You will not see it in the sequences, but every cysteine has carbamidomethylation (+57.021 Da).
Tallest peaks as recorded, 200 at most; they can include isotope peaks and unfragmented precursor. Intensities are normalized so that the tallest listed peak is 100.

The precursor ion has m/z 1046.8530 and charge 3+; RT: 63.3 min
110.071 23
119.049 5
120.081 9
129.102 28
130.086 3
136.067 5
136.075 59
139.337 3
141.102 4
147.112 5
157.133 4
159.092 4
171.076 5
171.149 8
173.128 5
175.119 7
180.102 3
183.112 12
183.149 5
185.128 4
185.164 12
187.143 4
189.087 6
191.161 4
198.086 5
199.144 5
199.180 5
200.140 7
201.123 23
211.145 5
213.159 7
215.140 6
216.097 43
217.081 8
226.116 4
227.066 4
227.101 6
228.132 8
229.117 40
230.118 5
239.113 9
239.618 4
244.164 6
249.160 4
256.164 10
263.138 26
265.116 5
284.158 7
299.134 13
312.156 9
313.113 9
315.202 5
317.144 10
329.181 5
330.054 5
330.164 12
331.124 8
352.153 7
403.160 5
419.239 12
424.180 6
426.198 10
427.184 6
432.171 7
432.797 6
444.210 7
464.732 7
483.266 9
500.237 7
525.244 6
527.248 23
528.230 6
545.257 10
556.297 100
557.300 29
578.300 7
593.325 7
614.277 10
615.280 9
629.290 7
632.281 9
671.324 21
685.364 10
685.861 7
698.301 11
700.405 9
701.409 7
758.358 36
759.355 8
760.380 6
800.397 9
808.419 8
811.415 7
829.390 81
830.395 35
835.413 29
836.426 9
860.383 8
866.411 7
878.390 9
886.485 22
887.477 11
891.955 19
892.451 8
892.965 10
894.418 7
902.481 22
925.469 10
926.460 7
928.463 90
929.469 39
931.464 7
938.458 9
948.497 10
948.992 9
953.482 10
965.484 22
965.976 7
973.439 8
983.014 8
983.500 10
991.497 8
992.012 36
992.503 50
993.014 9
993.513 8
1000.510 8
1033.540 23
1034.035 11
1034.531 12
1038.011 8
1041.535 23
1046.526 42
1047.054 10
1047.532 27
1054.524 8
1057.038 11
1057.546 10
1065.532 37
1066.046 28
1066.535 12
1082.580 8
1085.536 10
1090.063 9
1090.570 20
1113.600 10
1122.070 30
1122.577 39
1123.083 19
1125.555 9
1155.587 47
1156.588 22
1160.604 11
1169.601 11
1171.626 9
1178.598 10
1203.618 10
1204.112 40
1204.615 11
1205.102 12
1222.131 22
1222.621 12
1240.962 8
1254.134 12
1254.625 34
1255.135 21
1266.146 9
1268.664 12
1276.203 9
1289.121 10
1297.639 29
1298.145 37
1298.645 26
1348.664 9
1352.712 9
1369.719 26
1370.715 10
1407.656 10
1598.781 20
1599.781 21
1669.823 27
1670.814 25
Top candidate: LDTNTSTYLM(ox)SLLANDTLNIVASDHRPF
Posterior probability: 99%
Next best: none
Formula: C136H216N36O47S
Protein's organism: Homo sapiens
Precursor neutral mass: 3137.537 Da
Order not fixed by the main ion series: L1-D2, N15-D16, P27-F28
Fragment matches: immonium H (110.071); immonium F (120.081); immonium Y (136.075); internal LA-CO (157.133); internal TS-H2O (171.076); internal LA (185.128); internal IV-CO (185.164); internal TL-CO (187.143); internal TS (189.087); internal TN-H2O (198.086); internal LN-CO (200.140); a2 (201.123); internal IV (213.159); internal TL (215.140); internal TN (216.097); internal DT (217.081); internal LN (228.132); b2 (229.117); b2 M+1 (230.118); y2 (263.138); internal TY (265.116); internal TNT-H2O (299.134); b3-H2O (312.156); internal DTN-H2O (313.113); internal TNT (317.144); internal TLN (329.181); b3 (330.164); internal DTN (331.124); y3 (419.239); b4-H2O (426.198); b4-NH3 (427.184); internal DTNT (432.171); b4 (444.210); y8++ (464.732); b5-H2O (527.248); b5-NH3 (528.230); b5 (545.257); y4 (556.297); y4 M+1 (557.300); y10++ (578.300); b6-H2O (614.277); b6 (632.281); y5 (671.324); y12++ (685.364); y12++ M+1 (685.861); y6 (758.358); y6 M+1 (759.355); y7 (829.390); y7 M+1 (830.395); y15++ (835.413); b8-H2O (878.390); y16++ (891.955); y16++ M+1 (892.451); y8 (928.463); y8 M+1 (929.469); y17++ (948.497); y17++ M+1 (948.992); y18-H2O++ (983.014); y18-NH3++ (983.500); y18++ (992.012); y9 (1041.535); y19++ (1065.532); y20++ (1122.070); y20++ M+1 (1122.577); y20++ M+2 (1123.083); y10 (1155.587); y10 M+1 (1156.588); y21++ (1203.618); y22-CH4SO++ (1222.131); y22++ (1254.134); y22++ M+1 (1254.625); y22++ M+2 (1255.135); y11 (1268.664); y23-NH3++ (1289.121); y23++ (1297.639); y23++ M+1 (1298.145); y23++ M+2 (1298.645); y12 (1369.719); y12 M+1 (1370.715); y14 (1598.781); y14 M+1 (1599.781); y15 (1669.823); y15 M+1 (1670.814)

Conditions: Species: Homo sapiens. Fragmentation type: HCD.